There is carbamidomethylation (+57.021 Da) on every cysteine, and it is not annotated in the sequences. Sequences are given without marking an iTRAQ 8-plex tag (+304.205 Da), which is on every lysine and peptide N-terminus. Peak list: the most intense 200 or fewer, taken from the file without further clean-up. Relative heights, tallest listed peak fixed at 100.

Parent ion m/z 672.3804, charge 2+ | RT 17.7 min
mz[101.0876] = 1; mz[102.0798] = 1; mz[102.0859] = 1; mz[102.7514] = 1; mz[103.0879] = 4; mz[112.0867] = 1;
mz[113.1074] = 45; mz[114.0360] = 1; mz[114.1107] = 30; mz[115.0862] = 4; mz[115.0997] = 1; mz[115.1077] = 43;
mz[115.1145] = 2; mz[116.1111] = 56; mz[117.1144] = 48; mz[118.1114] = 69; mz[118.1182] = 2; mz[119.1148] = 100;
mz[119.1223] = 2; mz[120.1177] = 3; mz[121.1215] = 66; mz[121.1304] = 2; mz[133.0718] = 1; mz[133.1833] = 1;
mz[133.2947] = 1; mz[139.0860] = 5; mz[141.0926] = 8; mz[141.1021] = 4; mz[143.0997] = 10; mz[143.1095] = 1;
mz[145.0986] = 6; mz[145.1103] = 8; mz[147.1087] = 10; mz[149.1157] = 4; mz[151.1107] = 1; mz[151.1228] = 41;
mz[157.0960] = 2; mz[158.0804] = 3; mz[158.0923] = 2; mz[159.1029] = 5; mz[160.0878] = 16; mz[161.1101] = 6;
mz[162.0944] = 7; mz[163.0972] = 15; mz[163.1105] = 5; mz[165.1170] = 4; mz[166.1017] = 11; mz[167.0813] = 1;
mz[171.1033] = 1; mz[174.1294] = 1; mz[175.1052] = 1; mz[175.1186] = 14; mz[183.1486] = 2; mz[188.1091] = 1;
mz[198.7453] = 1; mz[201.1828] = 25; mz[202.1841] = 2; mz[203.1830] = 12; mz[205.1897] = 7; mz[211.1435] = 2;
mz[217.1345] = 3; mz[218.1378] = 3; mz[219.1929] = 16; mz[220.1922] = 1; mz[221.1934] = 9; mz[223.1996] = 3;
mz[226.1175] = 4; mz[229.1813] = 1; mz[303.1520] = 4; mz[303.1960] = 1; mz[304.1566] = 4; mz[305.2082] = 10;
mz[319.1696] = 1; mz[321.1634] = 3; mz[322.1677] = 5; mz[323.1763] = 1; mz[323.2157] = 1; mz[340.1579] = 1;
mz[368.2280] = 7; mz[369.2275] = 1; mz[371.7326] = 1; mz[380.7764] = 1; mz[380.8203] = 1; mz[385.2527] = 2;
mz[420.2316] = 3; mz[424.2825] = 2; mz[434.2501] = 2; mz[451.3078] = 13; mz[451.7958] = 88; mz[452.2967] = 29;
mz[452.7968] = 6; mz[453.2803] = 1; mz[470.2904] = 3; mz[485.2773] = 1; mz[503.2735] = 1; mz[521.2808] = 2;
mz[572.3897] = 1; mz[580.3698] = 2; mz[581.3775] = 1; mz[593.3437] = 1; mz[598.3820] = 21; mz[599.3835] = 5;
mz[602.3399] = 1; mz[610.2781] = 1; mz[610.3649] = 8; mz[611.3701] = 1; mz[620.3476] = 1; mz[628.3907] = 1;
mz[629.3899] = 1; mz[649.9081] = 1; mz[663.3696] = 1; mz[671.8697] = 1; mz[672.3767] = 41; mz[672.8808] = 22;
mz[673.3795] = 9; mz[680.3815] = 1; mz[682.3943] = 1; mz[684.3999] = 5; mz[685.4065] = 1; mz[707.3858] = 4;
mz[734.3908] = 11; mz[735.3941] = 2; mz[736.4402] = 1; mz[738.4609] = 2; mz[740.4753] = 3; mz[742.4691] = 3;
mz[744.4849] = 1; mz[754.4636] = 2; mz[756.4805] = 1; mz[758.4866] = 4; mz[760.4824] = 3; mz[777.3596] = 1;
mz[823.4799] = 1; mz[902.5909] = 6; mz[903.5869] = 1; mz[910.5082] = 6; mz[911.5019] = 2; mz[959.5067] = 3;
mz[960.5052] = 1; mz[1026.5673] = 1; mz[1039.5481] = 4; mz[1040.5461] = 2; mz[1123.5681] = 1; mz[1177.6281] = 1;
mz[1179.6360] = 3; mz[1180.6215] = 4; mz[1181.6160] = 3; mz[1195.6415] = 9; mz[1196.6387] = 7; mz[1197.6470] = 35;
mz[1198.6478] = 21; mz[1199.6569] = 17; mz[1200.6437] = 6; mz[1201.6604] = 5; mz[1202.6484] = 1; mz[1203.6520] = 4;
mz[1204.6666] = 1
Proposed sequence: ESVNPQPLR (confidence 0.90)
Theoretical neutral mass: 1342.7512 Da; Error: -3.7 ppm; Share of listed intensity explained: 49%; Protein's organism: Microcystis aeruginosa; Neutral mass: 1342.746 Da
Fragment ions: [(112.0867, "immonium R-NH3"), (113.1074, "reporter ion"), (114.1107, "reporter ion"), (115.1077, "reporter ion"), (115.1145, "reporter ion"), (116.1111, "reporter ion"), (117.1144, "reporter ion"), (118.1114, "reporter ion"), (118.1182, "reporter ion"), (119.1148, "reporter ion"), (119.1223, "reporter ion"), (120.1177, "reporter ion"), (121.1215, "reporter ion"), (158.0923, "y1-NH3"), (175.1186, "y1"), (305.2082, "intact tag"), (368.2280, "y3-NH3"), (369.2275, "y3-NH3 iso1"), (385.2527, "y3"), (434.2501, "b1"), (503.2735, "b2-H2O"), (521.2808, "b2"), (593.3437, "y5-NH3"), (602.3399, "b3-H2O"), (610.3649, "y5"), (611.3701, "y5 iso1"), (620.3476, "b3"), (663.3696, "parent-H2O 2+"), (672.3767, "parent 2+"), (672.8808, "parent 2+ iso1"), (673.3795, "parent 2+ iso2"), (707.3858, "y6-NH3"), (734.3908, "b4"), (735.3941, "b4 iso1"), (823.4799, "y7"), (910.5082, "y8"), (959.5067, "b6"), (960.5052, "b6 iso1"), (1039.5481, "b7-NH3"), (1040.5461, "b7-NH3 iso1")]

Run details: The sample is from Microcystis aeruginosa. Experimental condition: strain: FACHB-905; material: cells; medium: BG-11 with varied phosphorus; time: 7 days; mixed conditions: phosphorus 5.4 mg/L (2 replicates), 0.054 mg/L (3 replicates), 0 mg/L (3 replicates); fraction: SCX fraction 10. The proteins underwent trypsin digestion. Instrument and fragmentation method: Q Exactive HF, HCD.